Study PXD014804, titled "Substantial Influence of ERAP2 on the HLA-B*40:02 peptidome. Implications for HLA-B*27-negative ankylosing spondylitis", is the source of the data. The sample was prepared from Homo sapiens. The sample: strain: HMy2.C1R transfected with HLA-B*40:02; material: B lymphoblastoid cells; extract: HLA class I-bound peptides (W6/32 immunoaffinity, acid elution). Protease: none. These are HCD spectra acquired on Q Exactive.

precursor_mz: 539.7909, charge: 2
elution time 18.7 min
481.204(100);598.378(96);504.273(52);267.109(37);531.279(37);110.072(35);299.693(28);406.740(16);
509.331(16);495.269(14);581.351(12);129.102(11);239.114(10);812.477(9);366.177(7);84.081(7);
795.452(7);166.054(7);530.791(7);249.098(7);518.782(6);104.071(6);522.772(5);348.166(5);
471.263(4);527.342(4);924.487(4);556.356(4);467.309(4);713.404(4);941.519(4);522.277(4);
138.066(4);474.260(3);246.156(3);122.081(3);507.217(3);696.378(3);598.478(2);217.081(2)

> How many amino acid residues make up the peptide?
9 amino acid residues.

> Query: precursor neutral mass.
1077.567 Da = 2 × (m/z − 1.00728).

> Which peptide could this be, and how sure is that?
HEVDPVRRA [confident, 99%]

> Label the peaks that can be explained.
246.16 -> y2 | 598.38 -> y5 | 299.69 -> y5++ | 713.40 -> y6 | 812.48 -> y7 | 406.74 -> y7++ | 941.52 -> y8 | 471.26 -> y8++ | 267.11 -> b2 | 366.18 -> b3 | 481.20 -> b4 | 495.27 -> b8++ | 581.35 -> y5-NH3 | 696.38 -> y6-NH3 | 795.45 -> y7-NH3 | 924.49 -> y8-NH3 | 249.10 -> b2-H2O | 348.17 -> b3-H2O | 239.11 -> a2 | 530.79 -> p-H2O++ | 531.28 -> p-NH3++ | 509.33 -> int PVRR | 110.07 -> imm(H)

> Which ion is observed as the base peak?
m/z 481.204 is labelled b4, which refers to the first 4 residues (HEVD), charge 1+.